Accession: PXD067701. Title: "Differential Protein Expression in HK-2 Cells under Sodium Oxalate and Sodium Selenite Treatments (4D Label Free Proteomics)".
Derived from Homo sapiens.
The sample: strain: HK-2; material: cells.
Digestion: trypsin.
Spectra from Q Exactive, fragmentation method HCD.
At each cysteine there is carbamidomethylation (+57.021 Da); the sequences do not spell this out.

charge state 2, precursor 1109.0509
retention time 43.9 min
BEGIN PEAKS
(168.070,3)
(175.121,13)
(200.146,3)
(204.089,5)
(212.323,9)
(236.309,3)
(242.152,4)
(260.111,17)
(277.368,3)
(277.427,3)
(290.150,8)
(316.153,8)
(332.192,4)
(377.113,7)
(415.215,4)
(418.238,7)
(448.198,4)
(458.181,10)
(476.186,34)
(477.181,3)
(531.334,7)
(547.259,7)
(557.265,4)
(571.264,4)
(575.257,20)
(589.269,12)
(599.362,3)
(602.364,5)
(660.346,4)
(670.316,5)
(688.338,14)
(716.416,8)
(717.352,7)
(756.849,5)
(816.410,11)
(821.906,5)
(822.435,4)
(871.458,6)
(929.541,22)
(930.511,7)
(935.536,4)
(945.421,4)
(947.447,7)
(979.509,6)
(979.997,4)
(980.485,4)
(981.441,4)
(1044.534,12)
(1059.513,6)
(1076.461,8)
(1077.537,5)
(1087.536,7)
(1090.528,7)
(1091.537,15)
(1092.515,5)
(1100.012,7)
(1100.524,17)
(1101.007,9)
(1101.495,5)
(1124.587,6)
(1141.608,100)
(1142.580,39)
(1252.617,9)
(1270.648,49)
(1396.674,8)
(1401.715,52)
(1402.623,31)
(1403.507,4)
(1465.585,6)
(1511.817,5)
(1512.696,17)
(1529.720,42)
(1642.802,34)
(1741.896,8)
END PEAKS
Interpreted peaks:
* 175.121 = y1 +R
* 290.150 = y2 +D
* 418.238 = y3 +K
* 531.334 = y4 +L
* 602.364 = y5 +A
* 716.416 = y6 +N
* 929.541 = y8 +NV
* 1044.534 = y9 +D
* 1141.608 = y10 +P
* 1270.648 = y11 +E
* 1401.715 = y12 +M
* 1529.720 = y13 +Q
* 1642.802 = y14 +L
* 821.906 = y14^2+
* 1741.896 = y15 +V
* 871.458 = y15^2+
* 979.509 = y17^2+ +SE
* 1059.513 = y18^2+ +C
* 260.111 = b2 +VC
* 476.186 = b4 +SE
* 575.257 = b5 +V
* 688.338 = b6 +L
* 816.410 = b7 +Q
* 947.447 = b8 +M
* 1076.461 = b9 +E
* 1402.623 = b12 +PDN
* 1124.587 = y10-NH3
* 1252.617 = y11-H2O
* 1512.696 = y13-NH3
* 756.849 = y13-NH3^2+
* 458.181 = b4-H2O
* 670.316 = b6-H2O
* 547.259 = a5
* 660.346 = a6
* 1100.012 = precursor-H2O^2+
* 1100.524 = precursor-NH3^2+
* 242.152 = internal LQ
* 316.153 = internal SEV
Proposed peptide: VCSEVLQMEPDNVNALKDR
Probability: 99%
Molecular formula: C91H153N27O33S2 | Calculated mass: 2216.0566 Da | Precursor mass error: +13.8 ppm | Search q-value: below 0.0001 | Source protein: DnaJ homolog subfamily C member 3 (DNAJC3, Q13217) | Position in protein: 328-346 | Taxon: Homo sapiens | Order not fixed by the main ion series: S3-E4